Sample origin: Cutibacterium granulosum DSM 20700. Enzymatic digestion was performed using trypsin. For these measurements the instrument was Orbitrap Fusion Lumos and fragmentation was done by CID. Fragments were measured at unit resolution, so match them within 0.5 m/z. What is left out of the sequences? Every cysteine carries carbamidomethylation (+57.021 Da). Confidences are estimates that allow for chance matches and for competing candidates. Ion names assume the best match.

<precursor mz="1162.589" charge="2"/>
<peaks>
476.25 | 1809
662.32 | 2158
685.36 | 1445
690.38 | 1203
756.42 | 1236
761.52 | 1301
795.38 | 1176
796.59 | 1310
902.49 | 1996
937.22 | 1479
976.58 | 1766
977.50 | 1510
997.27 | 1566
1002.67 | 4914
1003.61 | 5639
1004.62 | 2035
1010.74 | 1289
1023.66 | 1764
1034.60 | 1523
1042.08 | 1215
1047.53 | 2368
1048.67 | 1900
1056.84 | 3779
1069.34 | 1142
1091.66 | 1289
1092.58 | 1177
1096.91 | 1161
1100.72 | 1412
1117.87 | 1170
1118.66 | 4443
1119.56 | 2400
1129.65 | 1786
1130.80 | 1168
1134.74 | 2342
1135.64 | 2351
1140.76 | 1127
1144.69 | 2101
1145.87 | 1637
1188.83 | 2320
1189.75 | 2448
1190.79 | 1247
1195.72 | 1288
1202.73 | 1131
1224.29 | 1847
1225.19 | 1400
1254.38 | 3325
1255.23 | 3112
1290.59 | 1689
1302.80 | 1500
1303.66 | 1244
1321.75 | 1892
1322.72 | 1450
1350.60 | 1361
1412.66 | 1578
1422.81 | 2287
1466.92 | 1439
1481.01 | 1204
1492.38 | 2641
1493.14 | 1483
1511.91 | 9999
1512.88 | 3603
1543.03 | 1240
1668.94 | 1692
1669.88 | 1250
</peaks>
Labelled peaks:
| m/z | ion |
|---|---|
| 690.38 | y6 |
| 902.49 | y8 +PD |
| 1129.65 | y10 +LN |
| 1511.91 | y14 |
| 756.42 | y14++ |
| 685.36 | b6 |
| 1023.66 | b9 +KPI |
| 1195.72 | b11 +GD |
| 1422.81 | b13 +LN |
| 795.38 | b7-H2O |
| 796.59 | b7-NH3 |
| 1290.59 | b12-H2O |
| 1130.80 | y10 iso1 |
| 1512.88 | y14 iso1 |
Sequences that fit:
  MLGYYGKPIGDLNPDIVEMAK, probability 0.80